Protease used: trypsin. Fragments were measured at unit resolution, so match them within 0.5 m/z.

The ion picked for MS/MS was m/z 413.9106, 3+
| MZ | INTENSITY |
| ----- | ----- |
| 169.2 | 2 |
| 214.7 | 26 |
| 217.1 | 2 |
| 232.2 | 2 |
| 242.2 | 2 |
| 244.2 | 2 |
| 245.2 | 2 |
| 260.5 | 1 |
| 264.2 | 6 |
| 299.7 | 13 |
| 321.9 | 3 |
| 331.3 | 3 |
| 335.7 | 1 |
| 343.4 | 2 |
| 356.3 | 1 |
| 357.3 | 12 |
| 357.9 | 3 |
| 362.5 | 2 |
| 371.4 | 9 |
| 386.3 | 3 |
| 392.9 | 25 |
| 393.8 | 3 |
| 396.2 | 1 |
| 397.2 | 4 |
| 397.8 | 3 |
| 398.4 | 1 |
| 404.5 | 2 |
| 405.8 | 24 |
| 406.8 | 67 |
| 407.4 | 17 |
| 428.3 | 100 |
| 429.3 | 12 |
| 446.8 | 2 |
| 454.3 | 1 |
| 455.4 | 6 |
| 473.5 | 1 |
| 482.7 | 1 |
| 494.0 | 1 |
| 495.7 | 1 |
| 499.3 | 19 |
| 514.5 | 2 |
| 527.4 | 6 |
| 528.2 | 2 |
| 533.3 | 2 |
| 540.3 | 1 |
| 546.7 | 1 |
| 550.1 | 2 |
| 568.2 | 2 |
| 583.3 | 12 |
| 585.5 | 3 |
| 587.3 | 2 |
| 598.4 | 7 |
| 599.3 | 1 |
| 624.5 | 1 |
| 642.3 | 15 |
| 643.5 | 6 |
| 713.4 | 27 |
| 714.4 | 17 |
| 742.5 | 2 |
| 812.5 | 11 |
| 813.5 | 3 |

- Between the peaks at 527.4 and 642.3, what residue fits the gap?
  The gap comes to 114.9. The residue that fits is aspartate (D), residue mass 115.0.

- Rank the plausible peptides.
  RTGAIVDVPVGR, 0.99

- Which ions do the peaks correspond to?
  428.3,y4
406.8,b8++
713.4,b7
214.7,y4++
499.3,b5
642.3,y6
299.7,b6++
429.3,y4 M+1
357.3,b7++
812.5,b8
371.4,y7++
598.4,b6
264.2,y5++
527.4,y5
455.4,b9++
643.5,y6 M+1
321.9,y6++
813.5,b8 M+1
397.8,b8-H2O++
331.3,y3
386.3,b4
232.2,y2
528.2,y5 M+1
599.3,b6 M+1

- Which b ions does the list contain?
  b4, b5, b6, b7, b8 and b9.

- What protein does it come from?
  ATP synthase subunit alpha (CGI_10024501, K1R6Z7), residues 134 to 145; it is shared, with other genes numbering 2.

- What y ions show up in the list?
  y2, y3, y4, y5, y6 and y7.